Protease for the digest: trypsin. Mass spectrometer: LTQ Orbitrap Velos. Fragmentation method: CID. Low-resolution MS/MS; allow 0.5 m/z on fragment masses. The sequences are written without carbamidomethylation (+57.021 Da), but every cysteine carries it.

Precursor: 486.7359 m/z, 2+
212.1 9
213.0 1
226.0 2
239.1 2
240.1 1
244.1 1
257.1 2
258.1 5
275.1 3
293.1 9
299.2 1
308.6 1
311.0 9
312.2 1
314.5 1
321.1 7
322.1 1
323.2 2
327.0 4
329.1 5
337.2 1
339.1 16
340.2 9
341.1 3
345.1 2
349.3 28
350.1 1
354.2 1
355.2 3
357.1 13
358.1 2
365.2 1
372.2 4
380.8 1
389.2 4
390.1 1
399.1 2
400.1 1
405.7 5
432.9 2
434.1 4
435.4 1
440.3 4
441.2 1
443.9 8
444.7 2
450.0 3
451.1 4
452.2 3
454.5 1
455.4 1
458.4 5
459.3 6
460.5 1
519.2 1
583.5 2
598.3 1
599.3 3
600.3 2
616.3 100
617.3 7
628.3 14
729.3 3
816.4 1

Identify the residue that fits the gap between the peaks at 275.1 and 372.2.
The residue mass of proline (P) is 97.1, which matches the gap of 97.1.

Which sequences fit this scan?
- DGALEDPQK (prob. 95%)

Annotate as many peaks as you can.
226.0 [b3-H2O], 257.1 [y2-H2O], 258.1 [y2-NH3], 275.1 [y2], 329.1 [a4], 339.1 [b4-H2O], 355.2 [y3-NH3], 357.1 [b4], 358.1 [b4 isotope], 372.2 [y3], 599.3 [y5-NH3], 616.3 [y5], 617.3 [y5 isotope], 729.3 [y6]

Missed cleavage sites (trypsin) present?
No.

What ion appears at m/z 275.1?
You are looking at y2 at m/z 275.1, which corresponds to the last 2 residues (QK), charge 1+.

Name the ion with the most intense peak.
The ion at m/z 616.3 is y5, corresponding to the last 5 residues (EDPQK), charge 1+.